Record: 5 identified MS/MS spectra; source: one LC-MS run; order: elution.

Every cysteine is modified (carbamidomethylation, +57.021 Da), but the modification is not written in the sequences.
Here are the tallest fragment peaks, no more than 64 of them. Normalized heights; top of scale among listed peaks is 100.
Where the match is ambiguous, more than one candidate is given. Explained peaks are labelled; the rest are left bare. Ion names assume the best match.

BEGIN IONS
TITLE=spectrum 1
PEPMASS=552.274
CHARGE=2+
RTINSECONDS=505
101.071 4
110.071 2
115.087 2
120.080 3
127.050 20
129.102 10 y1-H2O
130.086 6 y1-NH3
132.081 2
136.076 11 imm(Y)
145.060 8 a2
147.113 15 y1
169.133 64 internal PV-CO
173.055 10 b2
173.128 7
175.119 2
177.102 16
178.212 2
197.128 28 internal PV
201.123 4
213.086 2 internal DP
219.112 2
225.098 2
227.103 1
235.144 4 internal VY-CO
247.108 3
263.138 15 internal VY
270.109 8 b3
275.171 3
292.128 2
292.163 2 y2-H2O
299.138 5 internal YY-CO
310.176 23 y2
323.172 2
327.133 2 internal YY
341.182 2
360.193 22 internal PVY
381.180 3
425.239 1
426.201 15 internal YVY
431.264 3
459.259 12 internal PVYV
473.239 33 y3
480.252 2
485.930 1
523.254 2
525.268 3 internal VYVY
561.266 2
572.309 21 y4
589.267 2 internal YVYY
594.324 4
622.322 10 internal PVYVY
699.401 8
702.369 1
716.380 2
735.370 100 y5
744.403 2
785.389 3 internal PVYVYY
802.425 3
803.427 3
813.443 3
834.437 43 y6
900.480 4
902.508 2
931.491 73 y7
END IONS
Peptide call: GDPVYVYYK
Certainty: 0.99
Intensity explained: 81%
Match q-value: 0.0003
Observed mass: 1102.533 Da
Residues the ladder does not order: G1-D2

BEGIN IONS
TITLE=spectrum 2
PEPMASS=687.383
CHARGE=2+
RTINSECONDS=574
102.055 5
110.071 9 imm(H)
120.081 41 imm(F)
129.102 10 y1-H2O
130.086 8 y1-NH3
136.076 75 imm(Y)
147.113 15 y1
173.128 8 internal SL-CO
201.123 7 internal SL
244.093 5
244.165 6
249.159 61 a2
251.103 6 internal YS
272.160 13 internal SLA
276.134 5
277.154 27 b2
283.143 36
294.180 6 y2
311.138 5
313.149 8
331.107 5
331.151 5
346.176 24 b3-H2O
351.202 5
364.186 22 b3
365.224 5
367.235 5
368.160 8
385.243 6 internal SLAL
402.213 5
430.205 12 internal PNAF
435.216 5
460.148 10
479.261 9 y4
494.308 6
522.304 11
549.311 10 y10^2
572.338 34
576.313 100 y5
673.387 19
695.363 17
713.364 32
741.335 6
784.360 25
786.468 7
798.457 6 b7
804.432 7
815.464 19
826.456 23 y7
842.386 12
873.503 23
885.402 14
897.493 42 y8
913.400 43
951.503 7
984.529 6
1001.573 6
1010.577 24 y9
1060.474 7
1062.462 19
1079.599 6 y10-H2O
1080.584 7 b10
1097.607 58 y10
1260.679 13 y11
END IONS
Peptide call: LYSLALHPNAFK
Certainty: 0.99
Intensity explained: 59%
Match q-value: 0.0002
Observed mass: 1372.751 Da
Residues the ladder does not order: L6-H7, N9-A10

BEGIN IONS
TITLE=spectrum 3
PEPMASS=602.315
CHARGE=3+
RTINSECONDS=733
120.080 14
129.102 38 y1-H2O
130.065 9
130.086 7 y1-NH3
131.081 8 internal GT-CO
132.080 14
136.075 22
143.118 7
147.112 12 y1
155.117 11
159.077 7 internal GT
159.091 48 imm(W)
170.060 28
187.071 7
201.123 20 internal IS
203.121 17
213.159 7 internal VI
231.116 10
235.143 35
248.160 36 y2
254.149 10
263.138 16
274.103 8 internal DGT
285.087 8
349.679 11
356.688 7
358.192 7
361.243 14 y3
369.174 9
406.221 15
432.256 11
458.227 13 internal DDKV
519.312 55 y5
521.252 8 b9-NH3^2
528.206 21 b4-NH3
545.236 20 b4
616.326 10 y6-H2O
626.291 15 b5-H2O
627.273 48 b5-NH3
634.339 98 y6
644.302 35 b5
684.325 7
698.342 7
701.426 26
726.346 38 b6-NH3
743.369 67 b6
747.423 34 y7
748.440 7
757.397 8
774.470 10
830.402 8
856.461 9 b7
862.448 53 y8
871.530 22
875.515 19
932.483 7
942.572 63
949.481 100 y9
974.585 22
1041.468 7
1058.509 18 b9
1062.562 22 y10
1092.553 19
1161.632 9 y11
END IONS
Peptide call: WDDKVVISDIDGTITK
Certainty: 0.99
Intensity explained: 64%
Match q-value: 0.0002
Observed mass: 1803.923 Da
Residues the ladder does not order: W1-K4, G12-T13

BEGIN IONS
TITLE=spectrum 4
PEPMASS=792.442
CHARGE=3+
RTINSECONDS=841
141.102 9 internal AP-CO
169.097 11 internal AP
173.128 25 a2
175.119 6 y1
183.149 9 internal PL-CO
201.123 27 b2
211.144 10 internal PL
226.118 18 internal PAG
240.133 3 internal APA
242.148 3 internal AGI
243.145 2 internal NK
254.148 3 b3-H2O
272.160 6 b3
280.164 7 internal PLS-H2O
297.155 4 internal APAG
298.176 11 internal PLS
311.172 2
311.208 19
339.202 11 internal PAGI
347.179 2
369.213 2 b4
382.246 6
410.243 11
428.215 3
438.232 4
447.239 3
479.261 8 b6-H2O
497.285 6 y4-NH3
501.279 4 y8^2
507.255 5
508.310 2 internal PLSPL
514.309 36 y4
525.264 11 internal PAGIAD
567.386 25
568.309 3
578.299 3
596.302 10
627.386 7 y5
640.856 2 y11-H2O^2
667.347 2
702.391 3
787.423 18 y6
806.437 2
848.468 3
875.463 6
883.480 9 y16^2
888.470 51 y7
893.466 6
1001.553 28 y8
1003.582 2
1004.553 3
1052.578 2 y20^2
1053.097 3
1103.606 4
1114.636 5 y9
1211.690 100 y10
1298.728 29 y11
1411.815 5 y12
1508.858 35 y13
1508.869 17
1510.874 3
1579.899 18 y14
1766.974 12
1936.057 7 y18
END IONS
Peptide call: SLAPAGIADAPLSPLLTCIPNKR
Certainty: 0.99
Intensity explained: 77%
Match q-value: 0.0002
Observed mass: 2374.304 Da
Residues the ladder does not order: S1-L2, G6-I7, A8-D9, P20-K22

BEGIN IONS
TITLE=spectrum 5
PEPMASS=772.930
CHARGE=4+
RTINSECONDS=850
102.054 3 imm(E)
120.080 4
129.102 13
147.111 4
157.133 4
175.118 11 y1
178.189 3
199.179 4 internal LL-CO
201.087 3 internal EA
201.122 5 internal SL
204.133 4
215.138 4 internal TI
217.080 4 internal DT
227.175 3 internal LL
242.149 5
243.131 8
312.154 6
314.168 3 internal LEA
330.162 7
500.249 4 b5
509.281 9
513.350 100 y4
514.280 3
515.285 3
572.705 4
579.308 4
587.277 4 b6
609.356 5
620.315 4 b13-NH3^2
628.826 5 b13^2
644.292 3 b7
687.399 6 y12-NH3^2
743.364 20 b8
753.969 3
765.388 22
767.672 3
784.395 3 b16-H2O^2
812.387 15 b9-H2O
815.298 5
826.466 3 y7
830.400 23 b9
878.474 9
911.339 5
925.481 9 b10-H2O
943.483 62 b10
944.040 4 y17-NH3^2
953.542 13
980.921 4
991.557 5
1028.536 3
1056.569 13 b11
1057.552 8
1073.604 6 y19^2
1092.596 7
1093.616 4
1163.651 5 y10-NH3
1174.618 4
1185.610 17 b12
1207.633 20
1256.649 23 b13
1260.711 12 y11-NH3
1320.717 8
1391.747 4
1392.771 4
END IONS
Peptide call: KEGNASGVSLLEALDTILPPTRPTDKPLR
Certainty: 0.90
Intensity explained: 64%
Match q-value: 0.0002
Observed mass: 3087.691 Da
Residues the ladder does not order: K1-A5, L14-R22, P23-D25, K26-L28

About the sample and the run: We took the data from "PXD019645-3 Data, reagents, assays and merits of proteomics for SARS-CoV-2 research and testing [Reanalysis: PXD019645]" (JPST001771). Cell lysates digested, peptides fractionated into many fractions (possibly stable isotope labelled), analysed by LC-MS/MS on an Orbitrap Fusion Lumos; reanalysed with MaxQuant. Recorded for this sample: material: cells. Protease used: trypsin. Instrument of acquisition: Orbitrap Fusion Lumos.